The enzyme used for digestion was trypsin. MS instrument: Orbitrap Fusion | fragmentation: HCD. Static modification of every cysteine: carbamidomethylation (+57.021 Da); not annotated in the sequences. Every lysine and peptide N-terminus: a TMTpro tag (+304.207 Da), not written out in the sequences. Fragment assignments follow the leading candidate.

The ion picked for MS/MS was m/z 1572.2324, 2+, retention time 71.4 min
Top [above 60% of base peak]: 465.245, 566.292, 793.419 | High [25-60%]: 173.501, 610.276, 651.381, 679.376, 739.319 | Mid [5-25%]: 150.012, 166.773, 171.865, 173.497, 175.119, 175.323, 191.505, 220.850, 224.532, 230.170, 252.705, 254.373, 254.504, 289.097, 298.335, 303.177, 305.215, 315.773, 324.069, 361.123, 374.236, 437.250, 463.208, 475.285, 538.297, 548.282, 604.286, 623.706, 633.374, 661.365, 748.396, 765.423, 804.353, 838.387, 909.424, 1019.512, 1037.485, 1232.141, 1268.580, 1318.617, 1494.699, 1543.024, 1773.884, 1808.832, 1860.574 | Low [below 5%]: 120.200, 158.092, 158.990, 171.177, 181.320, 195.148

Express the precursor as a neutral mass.
Computed: 3142.450 Da. Method: (m/z − 1.00728) × 2.

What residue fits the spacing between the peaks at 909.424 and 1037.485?
The observed gap, 128.061, agrees with the residue mass of glutamine (Q), 128.059.

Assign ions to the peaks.
175.119 is y1 +R, 303.177 is y2 +Q, 463.208 is y3 +C, 610.276 is y4 +F, 739.319 is y5 +E, 838.387 is y6 +V, 909.424 is y7 +A, 1037.485 is y8 +Q, 1494.699 is y12, 465.245 is b1 +C, 566.292 is b2 +T, 679.376 is b3 +L, 793.419 is b4 +N, 1019.512 is b6 +PE, 158.092 is y1-17, 548.282 is b2-18, 661.365 is b3-18, 1318.617 is b9-18, 437.250 is a1, 538.297 is a2, 651.381 is a3, 765.423 is a4, 289.097 is internal CQ, 305.215 is cleaved tag

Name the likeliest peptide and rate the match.
  CTLNPETSEPTDNLTEQAVEFCQR (99%)

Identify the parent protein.
Long-chain-fatty-acid--CoA ligase ACSBG1 (Acsbg1, Q924N5), residues 612 to 635.

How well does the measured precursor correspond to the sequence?
The calculated value is m/z 1572.2327, and the resulting error is -0.2 ppm.

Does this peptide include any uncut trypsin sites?
No site was missed.

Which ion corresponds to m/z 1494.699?
It is y12 at m/z 1494.699: the last 12 residues (NLTEQAVEFCQR), charge 1+.